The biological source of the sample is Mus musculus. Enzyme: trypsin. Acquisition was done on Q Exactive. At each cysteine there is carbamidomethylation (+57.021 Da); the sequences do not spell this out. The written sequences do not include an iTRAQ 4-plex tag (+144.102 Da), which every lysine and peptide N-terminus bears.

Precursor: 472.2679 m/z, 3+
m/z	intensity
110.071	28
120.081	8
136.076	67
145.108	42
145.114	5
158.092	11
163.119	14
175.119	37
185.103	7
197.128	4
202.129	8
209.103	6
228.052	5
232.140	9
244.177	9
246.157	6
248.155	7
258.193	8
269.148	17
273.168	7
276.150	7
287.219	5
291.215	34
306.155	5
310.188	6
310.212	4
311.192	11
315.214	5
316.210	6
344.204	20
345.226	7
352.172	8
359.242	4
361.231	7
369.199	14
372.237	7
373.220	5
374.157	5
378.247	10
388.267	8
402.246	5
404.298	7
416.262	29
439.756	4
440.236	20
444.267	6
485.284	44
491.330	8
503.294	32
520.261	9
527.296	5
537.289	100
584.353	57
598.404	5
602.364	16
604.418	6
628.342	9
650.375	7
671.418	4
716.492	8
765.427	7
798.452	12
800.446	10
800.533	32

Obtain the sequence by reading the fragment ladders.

Charge 3+ and m/z 472.2679 put the neutral mass of the precursor at 1413.782 Da.

Series: y; read from: C-terminus; start: water plus a proton (19.018):
y1 175.119: +156.101 = R
y2 232.140: +57.021 = G
y3 369.199: +137.059 = H
y4 440.236: +71.037 = A
y5 537.289: +97.053 = P
y6 650.375: +113.086 = L/I
MH+ - last y ion: 764.41 = an open gap

Reading the b ions from the N-terminus, with a proton (1.007) as the start:
b1 244.177: +243.170 = V with the terminal +144.10
b2 345.226: +101.049 = T
b3 416.262: +71.036 = A
b4 503.294: +87.032 = S
b5 602.364: +99.070 = V
b6 765.427: +163.063 = Y

The peptide matched here is VTASVYIPAHGR; its mass is calculated as 1413.785 Da. The mass differences alone cannot distinguish L from I.

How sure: high
Peak assignments:
y1	175.119
y2	232.140
y3	369.199
y3^2+	185.103
y4	440.236
y5	537.289
y5^2+	269.148
y6	650.375
b1	244.177
b2	345.226
b3	416.262
b4	503.294
b5	602.364
b6	765.427
y1-NH3	158.092
y3-NH3	352.172
y5-NH3	520.261
b4-H2O	485.284
b5-H2O	584.353
a3	388.267
int. AH	209.103
int. PAH	306.155
imm(H)	110.071
imm(Y)	136.076
tag ion	145.108